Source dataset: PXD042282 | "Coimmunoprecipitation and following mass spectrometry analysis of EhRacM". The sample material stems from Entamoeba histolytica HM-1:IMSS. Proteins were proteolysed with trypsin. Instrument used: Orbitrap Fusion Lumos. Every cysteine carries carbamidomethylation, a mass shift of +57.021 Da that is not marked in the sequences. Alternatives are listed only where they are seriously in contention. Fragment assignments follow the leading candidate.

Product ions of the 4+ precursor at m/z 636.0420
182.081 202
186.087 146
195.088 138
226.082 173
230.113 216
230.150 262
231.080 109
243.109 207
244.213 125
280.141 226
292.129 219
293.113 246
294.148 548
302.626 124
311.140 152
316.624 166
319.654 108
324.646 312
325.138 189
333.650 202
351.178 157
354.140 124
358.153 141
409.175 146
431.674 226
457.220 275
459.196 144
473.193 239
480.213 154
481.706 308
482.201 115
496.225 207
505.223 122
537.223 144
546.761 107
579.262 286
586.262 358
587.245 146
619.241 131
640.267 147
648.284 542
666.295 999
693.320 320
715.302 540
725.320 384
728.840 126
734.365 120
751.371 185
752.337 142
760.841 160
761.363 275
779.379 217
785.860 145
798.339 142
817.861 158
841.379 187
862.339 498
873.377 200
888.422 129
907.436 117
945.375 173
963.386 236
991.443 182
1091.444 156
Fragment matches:
- int AN, 186.09
- int HG, 195.09
- y2-CH4SO, 230.15
- int QN, 243.11
- b3, 280.14
- y2, 294.15
- b7-H2O++, 324.65
- b7-NH3++, 325.14
- b7++, 333.65
- b4, 351.18
- y3, 409.18
- y4, 480.21
- b11++, 546.76
- b6, 579.26
- y11++, 640.27
- b7-H2O, 648.28
- b7, 666.30
- y13-CH4SO++, 693.32
- y13++, 725.32
- y14-CH4SO++, 728.84
- y7, 751.37
- y14++, 760.84
- b8-H2O, 761.36
- b8, 779.38
- y15-CH4SO++, 785.86
- y15++, 817.86
- y16-NH3++, 873.38
- y8, 888.42
- b9, 907.44
Candidate sequences:
1. AAHANNSIQNAGLDM(ox)EHGTIADM(ox)K	0.99
Modifications: oxidation on M15 and oxidation on M23
Precursor mass error: +0.2 ppm
Explained intensity: 51%
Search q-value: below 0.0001
Stretches of unproven order: A1-H3, G12-L13, D14-E16, G18-I20, M23-K24